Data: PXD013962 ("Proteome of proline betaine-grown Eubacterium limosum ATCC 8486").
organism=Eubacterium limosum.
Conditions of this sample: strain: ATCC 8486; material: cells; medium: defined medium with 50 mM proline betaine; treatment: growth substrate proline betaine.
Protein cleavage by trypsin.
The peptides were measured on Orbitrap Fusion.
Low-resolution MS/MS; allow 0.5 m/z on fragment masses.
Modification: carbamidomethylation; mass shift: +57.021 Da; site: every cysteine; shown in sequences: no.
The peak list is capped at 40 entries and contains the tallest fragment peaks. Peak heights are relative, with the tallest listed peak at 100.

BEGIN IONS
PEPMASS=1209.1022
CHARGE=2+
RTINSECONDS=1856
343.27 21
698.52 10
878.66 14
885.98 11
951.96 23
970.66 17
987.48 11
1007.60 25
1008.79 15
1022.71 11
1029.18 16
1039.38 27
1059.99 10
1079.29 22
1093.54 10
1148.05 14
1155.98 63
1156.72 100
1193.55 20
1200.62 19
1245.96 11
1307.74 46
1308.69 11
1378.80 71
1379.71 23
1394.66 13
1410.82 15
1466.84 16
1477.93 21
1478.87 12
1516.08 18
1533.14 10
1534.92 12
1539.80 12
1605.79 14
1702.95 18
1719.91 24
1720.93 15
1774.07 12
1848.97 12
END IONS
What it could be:
1. PLETQENQVANWEYATTVPVK, 0.99
Formula: C108H165N27O36
Intensity explained: 54%
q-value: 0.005
From protein: Pyruvate:ferredoxin oxidoreductase (nifJ, A0AAC9W427)
Position in protein: 768-788
Order taken from the database: P1-Q5, Y14-A15, T16-V18, P19-K21
Fragment assignments:
343.27,y3
698.52,b6 or y7-NH3
878.66,y8
1007.60,y9
1008.79,y9 iso1
1022.71,b9-NH3
1039.38,b9
1093.54,b10-NH3
1193.55,y10
1307.74,y11
1308.69,y11 iso1
1378.80,y12
1379.71,y12 iso1
1410.82,b12
1477.93,y13
1478.87,y13 iso1
1539.80,b13
1605.79,y14
1702.95,b14 or y15-NH3
1719.91,y15
1720.93,y15 iso1
1774.07,b15
1848.97,y16